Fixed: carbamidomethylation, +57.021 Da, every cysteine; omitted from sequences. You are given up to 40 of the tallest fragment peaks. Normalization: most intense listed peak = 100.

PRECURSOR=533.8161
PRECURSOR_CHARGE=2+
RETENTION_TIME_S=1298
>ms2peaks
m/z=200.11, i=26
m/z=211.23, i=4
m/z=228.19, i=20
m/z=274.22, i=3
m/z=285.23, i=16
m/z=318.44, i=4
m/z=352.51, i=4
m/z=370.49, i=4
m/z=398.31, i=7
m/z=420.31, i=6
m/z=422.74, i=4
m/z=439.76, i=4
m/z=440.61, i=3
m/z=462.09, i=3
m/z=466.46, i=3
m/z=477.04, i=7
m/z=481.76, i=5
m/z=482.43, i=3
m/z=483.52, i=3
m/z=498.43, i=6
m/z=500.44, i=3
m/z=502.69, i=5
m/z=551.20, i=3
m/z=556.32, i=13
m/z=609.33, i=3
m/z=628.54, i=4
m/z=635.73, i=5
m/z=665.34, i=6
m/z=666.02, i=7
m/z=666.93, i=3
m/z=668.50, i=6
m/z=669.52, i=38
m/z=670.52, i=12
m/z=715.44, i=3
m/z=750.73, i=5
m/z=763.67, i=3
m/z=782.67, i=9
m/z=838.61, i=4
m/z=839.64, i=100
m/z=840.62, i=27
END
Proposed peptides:
#1 NIGIITHYK[Label:13C(6)15N(2)] (secure, 99%)
Modified residues: a heavy SILAC label on K9
Calculated mass: 1065.6062 Da
Matched intensity: 70%
Bond coverage: 4 of 8
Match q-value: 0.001
Protein: Probable helicase senataxin (Setx, A2AKX3)
Location: 2317-2325
Identified fragments:
* 200.11 = a2
* 211.23 = b2-17
* 228.19 = b2
* 285.23 = b3
* 398.31 = b4
* 420.31 = y7^2+
* 556.32 = y4
* 669.52 = y5
* 670.52 = y5 13C
* 782.67 = y6
* 839.64 = y7
* 840.62 = y7 13C

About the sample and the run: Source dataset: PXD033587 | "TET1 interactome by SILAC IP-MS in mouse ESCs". Sample species: Mus musculus. Recorded for this sample: material: embryonic stem cells; silac mix: empty vector IP (light) vs Tet1 FLAG IP (heavy). Digestion: trypsin. Instrument used: LTQ Orbitrap Velos. Fragmentation used: CID. Fragment masses are of low resolution, good to about 0.5 m/z.